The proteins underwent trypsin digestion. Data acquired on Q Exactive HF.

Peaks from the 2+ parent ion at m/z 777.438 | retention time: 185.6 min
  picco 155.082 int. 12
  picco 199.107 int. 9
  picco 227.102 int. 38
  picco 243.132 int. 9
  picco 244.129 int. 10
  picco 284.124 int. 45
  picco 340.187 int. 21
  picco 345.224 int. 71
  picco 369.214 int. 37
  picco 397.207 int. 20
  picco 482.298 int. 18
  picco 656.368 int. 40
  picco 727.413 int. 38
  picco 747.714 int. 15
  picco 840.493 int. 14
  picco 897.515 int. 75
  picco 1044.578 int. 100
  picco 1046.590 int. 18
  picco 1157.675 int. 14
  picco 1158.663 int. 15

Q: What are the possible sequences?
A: IGPEIFGIAPVDGLR (confidence 0.99)

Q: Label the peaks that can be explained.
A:
155.082: internal-GP
199.107: internal-PE-CO
227.102: internal-PE
243.132: internal-EI
284.124: internal-GPE
340.187: internal-PEI
345.224: y3
369.214: a4
397.207: b4
656.368: y6
727.413: y7
840.493: y8
897.515: y9
1044.578: y10
1157.675: y11

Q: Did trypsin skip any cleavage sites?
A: Missed sites: 0.

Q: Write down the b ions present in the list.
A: b4.

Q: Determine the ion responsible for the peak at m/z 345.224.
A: m/z 345.224 is assigned as y3, that is, the last 3 residues (GLR), charge 1+.